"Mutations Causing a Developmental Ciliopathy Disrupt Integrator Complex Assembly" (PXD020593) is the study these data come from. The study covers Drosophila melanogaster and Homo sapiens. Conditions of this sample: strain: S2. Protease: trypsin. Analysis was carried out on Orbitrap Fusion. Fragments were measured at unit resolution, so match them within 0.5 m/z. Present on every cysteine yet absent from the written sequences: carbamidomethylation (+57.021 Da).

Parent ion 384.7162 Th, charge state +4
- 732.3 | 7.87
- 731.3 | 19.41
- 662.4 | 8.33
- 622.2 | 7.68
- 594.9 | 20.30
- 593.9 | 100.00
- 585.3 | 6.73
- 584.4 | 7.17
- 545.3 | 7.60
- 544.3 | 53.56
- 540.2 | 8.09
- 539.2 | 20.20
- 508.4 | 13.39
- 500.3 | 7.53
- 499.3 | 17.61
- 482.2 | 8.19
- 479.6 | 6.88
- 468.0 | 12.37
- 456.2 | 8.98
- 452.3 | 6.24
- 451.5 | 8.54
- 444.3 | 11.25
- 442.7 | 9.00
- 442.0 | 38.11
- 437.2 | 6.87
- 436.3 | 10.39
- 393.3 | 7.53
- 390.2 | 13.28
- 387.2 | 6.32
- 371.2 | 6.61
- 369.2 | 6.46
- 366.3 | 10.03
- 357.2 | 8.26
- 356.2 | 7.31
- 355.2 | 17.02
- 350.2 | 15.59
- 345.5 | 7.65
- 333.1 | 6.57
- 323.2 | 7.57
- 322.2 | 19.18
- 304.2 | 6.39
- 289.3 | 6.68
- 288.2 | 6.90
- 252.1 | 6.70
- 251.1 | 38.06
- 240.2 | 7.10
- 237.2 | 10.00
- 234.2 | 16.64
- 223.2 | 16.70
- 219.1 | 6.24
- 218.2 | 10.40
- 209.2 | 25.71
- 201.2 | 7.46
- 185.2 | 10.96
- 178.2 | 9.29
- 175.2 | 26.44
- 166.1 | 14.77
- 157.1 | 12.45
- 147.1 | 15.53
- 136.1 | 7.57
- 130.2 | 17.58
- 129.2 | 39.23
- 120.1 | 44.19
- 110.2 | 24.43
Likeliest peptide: VLHVAERPPFSQR
Chance of being right: 99%
Modifications: none | Theoretical neutral mass: 1534.8368 Da | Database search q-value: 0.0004
Ion assignments:
- 732.3 | 7.87 y6 isotope
- 731.3 | 19.41 y6
- 662.4 | 8.33 y11++
- 622.2 | 7.68 ?
- 594.9 | 20.30 ?
- 593.9 | 100.00 y10++
- 585.3 | 6.73 ?
- 584.4 | 7.17 ?
- 545.3 | 7.60 ?
- 544.3 | 53.56 y9++
- 540.2 | 8.09 ?
- 539.2 | 20.20 ?
- 508.4 | 13.39 ?
- 500.3 | 7.53 ?
- 499.3 | 17.61 ?
- 482.2 | 8.19 ?
- 479.6 | 6.88 ?
- 468.0 | 12.37 ?
- 456.2 | 8.98 ?
- 452.3 | 6.24 ?
- 451.5 | 8.54 ?
- 444.3 | 11.25 y7++
- 442.7 | 9.00 ?
- 442.0 | 38.11 y11+++
- 437.2 | 6.87 ?
- 436.3 | 10.39 ?
- 393.3 | 7.53 ?
- 390.2 | 13.28 y3
- 387.2 | 6.32 ?
- 371.2 | 6.61 ?
- 369.2 | 6.46 ?
- 366.3 | 10.03 y6++
- 357.2 | 8.26 ?
- 356.2 | 7.31 ?
- 355.2 | 17.02 ?
- 350.2 | 15.59 b3
- 345.5 | 7.65 ?
- 333.1 | 6.57 ?
- 323.2 | 7.57 ?
- 322.2 | 19.18 a3
- 304.2 | 6.39 ?
- 289.3 | 6.68 ?
- 288.2 | 6.90 ?
- 252.1 | 6.70 ?
- 251.1 | 38.06 ?
- 240.2 | 7.10 ?
- 237.2 | 10.00 ?
- 234.2 | 16.64 ?
- 223.2 | 16.70 ?
- 219.1 | 6.24 ?
- 218.2 | 10.40 ?
- 209.2 | 25.71 ?
- 201.2 | 7.46 ?
- 185.2 | 10.96 a2
- 178.2 | 9.29 ?
- 175.2 | 26.44 y1
- 166.1 | 14.77 ?
- 157.1 | 12.45 y1-H2O
- 147.1 | 15.53 ?
- 136.1 | 7.57 ?
- 130.2 | 17.58 ?
- 129.2 | 39.23 ?
- 120.1 | 44.19 imm(F)
- 110.2 | 24.43 imm(H)